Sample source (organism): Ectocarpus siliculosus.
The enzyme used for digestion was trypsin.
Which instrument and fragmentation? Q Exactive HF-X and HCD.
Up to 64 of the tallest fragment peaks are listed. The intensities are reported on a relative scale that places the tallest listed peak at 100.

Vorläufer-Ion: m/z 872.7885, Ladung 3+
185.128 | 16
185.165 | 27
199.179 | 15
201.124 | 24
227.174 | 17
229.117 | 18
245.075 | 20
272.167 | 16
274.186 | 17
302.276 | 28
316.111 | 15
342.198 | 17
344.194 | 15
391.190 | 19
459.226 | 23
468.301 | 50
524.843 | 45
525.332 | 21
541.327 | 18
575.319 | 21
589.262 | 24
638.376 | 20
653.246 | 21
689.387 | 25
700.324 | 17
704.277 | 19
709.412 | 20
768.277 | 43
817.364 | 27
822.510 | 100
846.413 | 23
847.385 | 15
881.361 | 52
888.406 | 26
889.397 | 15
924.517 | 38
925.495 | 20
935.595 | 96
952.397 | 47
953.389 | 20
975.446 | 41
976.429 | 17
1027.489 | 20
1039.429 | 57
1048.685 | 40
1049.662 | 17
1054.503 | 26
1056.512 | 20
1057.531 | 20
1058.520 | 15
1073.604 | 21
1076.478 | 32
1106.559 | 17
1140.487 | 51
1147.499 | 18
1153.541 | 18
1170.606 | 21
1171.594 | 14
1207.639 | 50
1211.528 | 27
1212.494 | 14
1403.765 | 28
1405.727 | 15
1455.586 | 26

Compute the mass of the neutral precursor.
A neutral mass of 2615.344 Da follows from (m/z − 1.00728) × 3.

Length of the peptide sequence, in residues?
Peptide length = 24 residues.

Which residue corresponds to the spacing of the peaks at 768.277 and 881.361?
The peaks are 113.084 apart, matching leucine or isoleucine (L/I) with residue mass 113.084.

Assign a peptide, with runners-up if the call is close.
AILKDPAILLLDEATSALDM[+15.9949]DSER (99%)

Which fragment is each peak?
391.190 = y3+; 653.246 = y5+; 768.277 = y6+; 881.361 = y7+; 952.397 = y8+; 1039.429 = y9+; 1140.487 = y10+; 1211.528 = y11+; 1455.586 = y13+; 185.128 = b2+; 541.327 = b5+; 638.376 = b6+; 709.412 = b7+; 822.510 = b8+; 935.595 = b9+; 468.301 = b9++; 1048.685 = b10+; 524.843 = b10++; 704.277 = y6-CH4SO+; 817.364 = y7-CH4SO+; 888.406 = y8-CH4SO+; 1076.478 = y10-CH4SO+; 889.397 = y16-NH3++; 199.179 = int(IL-CO); 201.124 = int(LD-CO); 227.174 = int(IL); 229.117 = int(LD); 245.075 = int(DE); 316.111 = int(DEA); 342.198 = int(LLD)

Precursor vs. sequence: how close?
Theory gives m/z 872.7861; the error is then +2.8 ppm.

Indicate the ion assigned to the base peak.
The peak at m/z 822.510 comes from b8+, that is, the first 8 residues (AILKDPAI), charge 1+.